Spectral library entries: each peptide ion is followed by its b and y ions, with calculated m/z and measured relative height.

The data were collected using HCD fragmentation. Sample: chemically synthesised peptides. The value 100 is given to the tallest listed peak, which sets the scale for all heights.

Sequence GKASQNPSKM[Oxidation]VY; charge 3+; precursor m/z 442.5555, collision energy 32
[182.081,100] "y1"
[186.124,39] "b2"
[236.629,5] "b5²⁺"
[257.161,14] "b3"
[281.150,11] "y2"
[293.651,4] "b6²⁺"
[344.193,16] "b4"
[370.686,67] "y6²⁺"
[428.185,12] "y3"
[449.741,2] "b9²⁺"
[472.251,33] "b5"
[523.258,20] "b10²⁺"
[556.280,25] "y4"
[572.793,4] "b11²⁺"
[586.294,35] "b6"
[643.312,30] "y5"
[740.365,67] "y6"
[770.379,9] "b8"
[898.474,38] "b9"

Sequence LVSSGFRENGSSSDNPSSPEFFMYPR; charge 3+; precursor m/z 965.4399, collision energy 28
[175.119,10] "y1"
[213.160,18] "b2"
[272.172,24] "y2"
[435.235,16] "y3"
[543.758,18] "y8²⁺"
[566.276,9] "y4"
[587.273,8] "y9²⁺"
[679.316,13] "y11²⁺"
[712.326,5] "b14²⁺"
[713.344,17] "y5"
[860.412,30] "y6"
[989.455,10] "y7"
[990.500,9] "b9"
[1047.522,9] "b10"
[1086.508,100] "y8"
[1134.554,10] "b11"
[1152.503,6] "y20²⁺"
[1173.540,31] "y9"
[1221.586,10] "b12"
[1260.572,23] "y10"
[1341.580,21] "y24²⁺"
[1357.625,39] "y11"
[1423.645,24] "b14"
[1537.688,25] "b15"

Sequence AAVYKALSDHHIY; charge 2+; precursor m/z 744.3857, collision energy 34
[143.081,32] "b2"
[182.081,4] "y1"
[242.150,100] "b3"
[295.165,11] "y2"
[405.213,12] "b4"
[432.224,45] "y3"
[528.777,9] "b10²⁺"
[542.283,11] "y9²⁺"
[569.283,37] "y4"
[597.307,31] "b11²⁺"
[604.345,36] "b6"
[623.814,10] "y10²⁺"
[653.849,7] "b12²⁺"
[673.349,6] "y11²⁺"
[684.310,5] "y5"
[717.429,10] "b7"
[771.342,16] "y6"
[804.461,5] "b8"
[884.426,17] "y7"
[919.488,17] "b9"
[955.463,44] "y8"
[1056.547,71] "b10"
[1083.558,28] "y9"
[1193.606,4] "b11"
[1246.621,19] "y10"
[1345.690,3] "y11"

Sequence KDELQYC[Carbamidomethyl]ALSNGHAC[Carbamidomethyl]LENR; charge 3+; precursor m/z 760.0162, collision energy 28
[175.119,59] "y1"
[244.129,27] "b2"
[289.162,46] "y2"
[373.172,65] "b3"
[450.211,54] "y7²⁺"
[478.722,19] "y8²⁺"
[535.743,19] "y9²⁺"
[579.259,50] "y10²⁺"
[614.314,50] "b5"
[671.320,19] "y12²⁺"
[691.319,81] "y5"
[758.846,27] "b13²⁺"
[762.356,100] "y6"
[794.365,25] "b14²⁺"
[832.867,96] "y14²⁺"
[896.896,19] "y15²⁺"
[899.415,21] "y7"
[953.438,21] "y16²⁺"
[956.437,44] "y8"
[995.443,56] "b17²⁺"
[1017.960,16] "y17²⁺"
[1070.480,18] "y9"
[1075.473,58] "y18²⁺"
[1157.512,55] "y10"
[1322.604,19] "b11"

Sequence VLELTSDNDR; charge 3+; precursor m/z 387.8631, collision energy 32
[175.119,100] "y1"
[213.160,21] "b2"
[290.146,7] "y2"
[342.202,3] "b3"
[404.189,23] "y3"
[519.216,11] "y4"
[606.248,9] "y5"
[707.295,5] "y6"
[820.380,4] "y7"

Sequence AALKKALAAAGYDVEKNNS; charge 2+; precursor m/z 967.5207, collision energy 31
[143.081,10] "b2"
[220.093,4] "y2"
[256.166,30] "b3"
[334.136,15] "y3"
[384.261,26] "b4"
[455.298,19] "b10²⁺"
[462.231,95] "y4"
[512.355,57] "b5"
[583.393,100] "b6"
[591.273,45] "y5"
[622.854,28] "b13²⁺"
[672.388,8] "b14²⁺"
[690.342,35] "y6"
[696.477,68] "b7"
[736.909,12] "b15²⁺"
[767.514,75] "b8"
[775.894,6] "y15²⁺"
[800.956,22] "b16²⁺"
[805.369,19] "y7"
[838.551,56] "b9"
[839.942,14] "y16²⁺"
[857.978,25] "b17²⁺"
[896.484,9] "y17²⁺"
[909.588,43] "b10"
[914.999,38] "b18²⁺"
[966.609,13] "b11"
[1025.453,28] "y9"
[1096.491,33] "y10"
[1129.673,16] "b12"
[1167.528,37] "y11"
[1238.565,46] "y12"
[1244.700,24] "b13"
[1343.768,26] "b14"
[1351.649,27] "y13"
[1422.686,36] "y14"
[1472.811,25] "b15"
[1550.781,20] "y15"